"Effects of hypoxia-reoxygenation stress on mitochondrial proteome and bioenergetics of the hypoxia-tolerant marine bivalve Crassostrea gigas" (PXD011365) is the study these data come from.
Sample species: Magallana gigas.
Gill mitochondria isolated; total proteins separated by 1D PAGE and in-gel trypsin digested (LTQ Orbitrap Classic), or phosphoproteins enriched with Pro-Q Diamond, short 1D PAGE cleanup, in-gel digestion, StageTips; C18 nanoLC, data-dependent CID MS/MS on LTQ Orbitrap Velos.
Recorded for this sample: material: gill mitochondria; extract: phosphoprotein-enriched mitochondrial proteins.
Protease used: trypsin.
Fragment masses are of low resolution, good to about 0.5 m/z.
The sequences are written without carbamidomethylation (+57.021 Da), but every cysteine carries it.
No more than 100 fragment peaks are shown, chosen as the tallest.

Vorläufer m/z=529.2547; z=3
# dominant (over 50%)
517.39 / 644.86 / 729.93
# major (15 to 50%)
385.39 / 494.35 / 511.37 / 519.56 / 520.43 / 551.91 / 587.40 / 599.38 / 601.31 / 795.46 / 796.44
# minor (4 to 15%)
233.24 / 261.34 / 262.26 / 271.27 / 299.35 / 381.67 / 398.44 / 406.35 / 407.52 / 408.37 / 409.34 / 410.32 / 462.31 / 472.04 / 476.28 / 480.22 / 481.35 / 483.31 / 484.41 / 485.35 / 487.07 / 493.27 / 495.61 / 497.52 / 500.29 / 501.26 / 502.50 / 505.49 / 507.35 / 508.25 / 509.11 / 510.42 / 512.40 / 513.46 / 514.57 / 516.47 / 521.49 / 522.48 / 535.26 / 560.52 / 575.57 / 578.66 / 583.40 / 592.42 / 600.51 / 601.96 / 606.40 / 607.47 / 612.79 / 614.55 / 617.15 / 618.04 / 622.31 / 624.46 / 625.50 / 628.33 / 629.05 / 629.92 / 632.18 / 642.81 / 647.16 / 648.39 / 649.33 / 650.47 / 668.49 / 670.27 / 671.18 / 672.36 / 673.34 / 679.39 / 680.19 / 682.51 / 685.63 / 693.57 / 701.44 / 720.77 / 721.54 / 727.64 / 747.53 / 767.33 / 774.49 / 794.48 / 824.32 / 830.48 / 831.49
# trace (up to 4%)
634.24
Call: YHMSTFGYDVPIR (prob. 0.99)
PTMs: none
Chemical formula: C73H104N18O20S
Calculated monoisotopic mass: 1584.7395 Da
Matched intensity: 14%
Cleavages seen: 4 of 12
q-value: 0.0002
Residues whose order the peaks leave open: Y1-F6, G7-Y8, P11-R13
Explained peaks: 385.39 [y3] | 484.41 [y4] | 494.35 [b8²⁺] | 551.91 [b9²⁺] | 599.38 [y5] | 600.51 [y5+i] | 601.31 [b10²⁺] | 767.33 [b6]